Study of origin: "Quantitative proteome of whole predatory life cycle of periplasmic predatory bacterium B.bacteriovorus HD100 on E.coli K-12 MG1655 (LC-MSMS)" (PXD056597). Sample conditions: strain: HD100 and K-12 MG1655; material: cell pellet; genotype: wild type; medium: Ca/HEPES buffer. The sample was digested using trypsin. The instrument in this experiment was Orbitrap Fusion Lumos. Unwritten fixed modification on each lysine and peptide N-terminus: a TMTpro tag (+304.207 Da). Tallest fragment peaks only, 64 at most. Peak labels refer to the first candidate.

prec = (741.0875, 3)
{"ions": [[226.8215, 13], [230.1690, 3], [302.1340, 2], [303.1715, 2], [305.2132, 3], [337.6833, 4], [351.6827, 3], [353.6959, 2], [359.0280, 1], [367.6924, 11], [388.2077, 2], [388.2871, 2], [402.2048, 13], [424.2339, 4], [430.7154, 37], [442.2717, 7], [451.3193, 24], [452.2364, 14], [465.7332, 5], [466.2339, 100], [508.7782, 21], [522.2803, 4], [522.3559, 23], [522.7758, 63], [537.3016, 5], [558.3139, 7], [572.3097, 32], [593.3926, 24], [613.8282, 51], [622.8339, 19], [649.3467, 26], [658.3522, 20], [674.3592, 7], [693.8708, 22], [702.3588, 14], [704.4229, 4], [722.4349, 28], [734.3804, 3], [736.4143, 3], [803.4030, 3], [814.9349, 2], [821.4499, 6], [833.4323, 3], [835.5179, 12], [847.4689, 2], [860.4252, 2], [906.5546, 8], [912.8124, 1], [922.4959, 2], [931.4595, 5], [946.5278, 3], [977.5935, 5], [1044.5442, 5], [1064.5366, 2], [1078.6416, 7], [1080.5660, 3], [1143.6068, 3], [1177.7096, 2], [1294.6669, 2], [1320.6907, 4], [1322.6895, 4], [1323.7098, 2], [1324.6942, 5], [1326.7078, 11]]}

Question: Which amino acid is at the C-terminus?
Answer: Lysine (K).

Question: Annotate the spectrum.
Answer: y_1 = 451.32 | y_2 = 522.36 | y_3 = 593.39 | y_4 = 722.43 | y_5 = 835.52 | y_6 = 906.55 | y_7 = 977.59 | y_8 = 1078.64 | y_9 = 1177.71 | b_2 = 537.30 | b_3 = 674.36 | b_3^2 = 337.68 | b_4 = 803.40 | b_4^2 = 402.20 | b_5 = 860.43 | b_5^2 = 430.72 | b_6 = 931.46 | b_6^2 = 466.23 | b_7 = 1044.54 | b_7^2 = 522.78 | b_8 = 1143.61 | b_8^2 = 572.31 | b_9^2 = 622.83 | b_10^2 = 658.35 | b_11^2 = 693.87 | b_13^2 = 814.93 | y_4-H2O = 704.42 | b_9-H2O^2 = 613.83 | b_10-H2O^2 = 649.35 | whole tag = 305.21

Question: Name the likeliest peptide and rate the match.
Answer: TMHEGALVTAAIEAAK 99%

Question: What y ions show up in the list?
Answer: y1, y2, y3, y4, y5, y6, y7, y8 and y9.

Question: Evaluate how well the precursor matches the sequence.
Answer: The calculated m/z comes out at 741.0884, for an error of -1.2 ppm.